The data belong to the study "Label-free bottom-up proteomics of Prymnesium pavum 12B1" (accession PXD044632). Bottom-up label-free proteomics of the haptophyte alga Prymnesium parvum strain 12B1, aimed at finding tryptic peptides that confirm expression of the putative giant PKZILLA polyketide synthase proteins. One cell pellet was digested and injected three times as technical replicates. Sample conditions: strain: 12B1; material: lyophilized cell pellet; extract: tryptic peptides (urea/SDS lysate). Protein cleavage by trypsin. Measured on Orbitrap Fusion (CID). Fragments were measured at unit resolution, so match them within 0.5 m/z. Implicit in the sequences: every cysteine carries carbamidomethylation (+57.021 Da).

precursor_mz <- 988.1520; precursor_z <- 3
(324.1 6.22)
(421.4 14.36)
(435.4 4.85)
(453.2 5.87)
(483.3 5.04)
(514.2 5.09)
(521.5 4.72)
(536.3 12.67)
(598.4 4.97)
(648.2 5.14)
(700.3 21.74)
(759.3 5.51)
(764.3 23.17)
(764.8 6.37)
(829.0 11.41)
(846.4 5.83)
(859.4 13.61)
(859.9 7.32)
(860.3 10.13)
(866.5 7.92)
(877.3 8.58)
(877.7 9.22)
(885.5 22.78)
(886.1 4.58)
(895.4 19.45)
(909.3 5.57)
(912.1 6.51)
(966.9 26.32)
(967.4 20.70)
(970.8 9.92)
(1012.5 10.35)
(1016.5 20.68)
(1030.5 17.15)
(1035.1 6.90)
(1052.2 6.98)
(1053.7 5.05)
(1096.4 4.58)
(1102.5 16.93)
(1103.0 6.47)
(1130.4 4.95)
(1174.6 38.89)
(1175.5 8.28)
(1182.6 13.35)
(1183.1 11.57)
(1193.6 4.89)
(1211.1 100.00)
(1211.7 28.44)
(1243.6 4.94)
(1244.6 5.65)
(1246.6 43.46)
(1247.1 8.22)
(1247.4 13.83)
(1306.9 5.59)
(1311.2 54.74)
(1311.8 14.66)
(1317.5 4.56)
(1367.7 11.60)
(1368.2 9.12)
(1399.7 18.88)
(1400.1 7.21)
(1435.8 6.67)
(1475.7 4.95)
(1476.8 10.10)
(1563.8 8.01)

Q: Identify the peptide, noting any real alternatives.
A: {"EVIEAGCTAVYLEKPGAPTVAELEEMR": "99%"}

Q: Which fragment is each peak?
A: y7 at 877.7, y10 at 1174.6, y13 at 1399.7, y13^2+ at 700.3, y14^2+ at 764.3, y15^2+ at 829.0, y16^2+ at 885.5, y17^2+ at 966.9, y18^2+ at 1016.5, y19^2+ at 1052.2, y20^2+ at 1102.5, y21^2+ at 1182.6, y22^2+ at 1211.1, y23^2+ at 1246.6, y24^2+ at 1311.2, y25^2+ at 1367.7, b7 at 759.3, b10 at 1030.5, b11 at 1193.6, b12 at 1306.9, b13 at 1435.8, b14 at 1563.8, b17^2+ at 895.4, b3-H2O at 324.1, b4-H2O at 453.2, b10-H2O at 1012.5, b16^2+ or y7-H2O at 859.4

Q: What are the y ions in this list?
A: y7, y10, y13, y14, y15, y16, y17, y18, y19, y20, y21, y22, y23, y24 and y25.